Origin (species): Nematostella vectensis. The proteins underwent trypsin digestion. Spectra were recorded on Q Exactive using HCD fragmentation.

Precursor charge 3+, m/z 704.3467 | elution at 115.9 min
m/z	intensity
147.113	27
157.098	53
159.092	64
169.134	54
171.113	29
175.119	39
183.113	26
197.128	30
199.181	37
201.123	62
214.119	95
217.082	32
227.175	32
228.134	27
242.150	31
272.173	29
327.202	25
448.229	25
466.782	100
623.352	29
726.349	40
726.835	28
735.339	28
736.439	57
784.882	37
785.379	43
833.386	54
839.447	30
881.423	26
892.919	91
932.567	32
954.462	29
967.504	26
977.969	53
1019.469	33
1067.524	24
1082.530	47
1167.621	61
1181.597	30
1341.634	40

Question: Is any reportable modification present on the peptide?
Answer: Yes; carbamylation on the N-terminus and carbamidomethylation on C8.

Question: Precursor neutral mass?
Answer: Mass (neutral) 2110.018 Da, computed as (m/z − 1.00728) × 3.

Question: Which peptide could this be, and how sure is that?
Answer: [Carbamyl]-LGLSEVQC[Carbamidomethyl]VQDMYNGVKK
Conf.: 85%
Not ruled out: none of these 15%

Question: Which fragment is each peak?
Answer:
* 147.113 = y1
* 157.098 = b1
* 214.119 = b2
* 327.202 = b3
* 726.349 = y12-H2O++
* 726.835 = y12-NH3++
* 735.339 = y12++
* 784.882 = y13++
* 785.379 = y13++ M+1
* 839.447 = y7
* 892.919 = y15++
* 954.462 = y8
* 977.969 = y17++
* 1082.530 = y9
* 1181.597 = y10
* 1341.634 = y11

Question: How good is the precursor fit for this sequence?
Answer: With a calculated m/z of 704.3468, the error comes to -0.2 ppm.

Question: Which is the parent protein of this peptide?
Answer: Three-domain arginine kinase (I0FXI8), residues 353 to 370; number of other genes with the same peptide: 4.